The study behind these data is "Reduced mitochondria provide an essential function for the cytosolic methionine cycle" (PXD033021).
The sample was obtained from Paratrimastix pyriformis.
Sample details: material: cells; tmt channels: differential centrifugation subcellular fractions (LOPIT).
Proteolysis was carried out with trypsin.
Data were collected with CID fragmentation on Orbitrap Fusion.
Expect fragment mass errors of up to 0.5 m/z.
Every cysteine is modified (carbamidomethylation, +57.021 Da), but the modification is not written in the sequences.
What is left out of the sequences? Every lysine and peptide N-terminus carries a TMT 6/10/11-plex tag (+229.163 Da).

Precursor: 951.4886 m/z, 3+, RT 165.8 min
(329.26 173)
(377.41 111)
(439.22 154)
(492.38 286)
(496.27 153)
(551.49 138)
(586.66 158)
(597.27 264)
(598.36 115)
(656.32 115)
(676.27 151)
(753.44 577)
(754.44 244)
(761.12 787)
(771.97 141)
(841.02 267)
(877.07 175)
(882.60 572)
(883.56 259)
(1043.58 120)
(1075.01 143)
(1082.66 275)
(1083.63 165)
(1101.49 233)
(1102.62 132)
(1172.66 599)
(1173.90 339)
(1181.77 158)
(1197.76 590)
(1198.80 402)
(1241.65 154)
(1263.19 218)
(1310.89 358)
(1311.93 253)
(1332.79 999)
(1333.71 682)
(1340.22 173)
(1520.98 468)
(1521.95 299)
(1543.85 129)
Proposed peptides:
* VYPSYDFACPIIDSIEGVTHALR (very high, 99%)
Modified residues: only the fixed ones | Formula: C127[13C]4H199N30[15N]O38S | Calculated monoisotopic mass: 2851.4418 Da | Precursor error: +0.8 ppm | Explained intensity: 82% | Backbone bonds with an ion: 13 of 22 | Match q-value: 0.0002 | From protein: glutamate--tRNA ligase (PAPYR_6554, A0ABQ8UM84) | Residues: 418-440 | Organism: Paratrimastix pyriformis | Neutral mass: 2851.444 Da | Stretches of unproven order: P3-S4, Y5-F7, P10-I11, S14-I15, G17-V18, H20-R23
Fragment matches: 496.27 y(4), 597.27 y(5), 753.44 y(7), 377.41 y(7)(2+), 882.60 y(8), 1082.66 y(10), 1197.76 y(11), 1310.89 y(12), 656.32 y(12)(2+), 1520.98 y(14), 761.12 y(14)(2+), 841.02 y(15)(2+), 329.26 b(1), 492.38 b(2), 676.27 b(4), 1101.49 b(7), 551.49 b(7)(2+), 1172.66 b(8), 1332.79 b(9), 771.97 b(11)(2+), 598.36 y(5) M+1, 754.44 y(7) M+1, 883.56 y(8) M+1, 1102.62 b(7) M+1, 1198.80 y(11) M+1, 1311.93 y(12) M+1, 1333.71 b(9) M+1, 1521.95 y(14) M+1